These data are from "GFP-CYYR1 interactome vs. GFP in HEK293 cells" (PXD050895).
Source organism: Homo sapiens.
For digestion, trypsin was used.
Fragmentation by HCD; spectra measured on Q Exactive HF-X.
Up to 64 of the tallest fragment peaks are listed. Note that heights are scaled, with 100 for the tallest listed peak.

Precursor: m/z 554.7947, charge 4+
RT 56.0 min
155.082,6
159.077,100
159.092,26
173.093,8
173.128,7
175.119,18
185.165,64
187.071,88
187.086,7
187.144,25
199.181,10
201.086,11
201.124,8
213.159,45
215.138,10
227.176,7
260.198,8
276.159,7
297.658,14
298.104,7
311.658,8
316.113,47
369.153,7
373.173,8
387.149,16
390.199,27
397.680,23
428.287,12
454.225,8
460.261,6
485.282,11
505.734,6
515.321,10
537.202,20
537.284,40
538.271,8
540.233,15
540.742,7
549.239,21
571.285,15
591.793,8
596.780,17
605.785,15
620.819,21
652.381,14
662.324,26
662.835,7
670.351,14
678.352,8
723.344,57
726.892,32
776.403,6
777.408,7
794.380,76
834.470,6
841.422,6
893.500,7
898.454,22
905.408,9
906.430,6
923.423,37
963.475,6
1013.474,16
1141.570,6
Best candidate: AAERGHGDICSLLLQHSPALK - fairly confident
Molecular formula: C95H158N30O29S | Calculated monoisotopic mass: 2215.1532 Da | Error: -1.6 ppm | Matched intensity: 15% | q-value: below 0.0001 | Protein's organism: Homo sapiens | Observed mass: 2215.150 Da | Order taken from the database: A1-H6, G7-D8, L14-Q15, P18-A19, L20-K21
Assignments: {"260.198": "y2", "311.658": "b6++", "397.680": "b8++", "428.287": "y4", "454.225": "b9++", "505.734": "b10++", "515.321": "y5", "540.233": "b11-H2O++", "549.239": "b11++", "596.780": "b12-H2O++", "605.785": "b12++", "652.381": "y6", "662.324": "b13++"}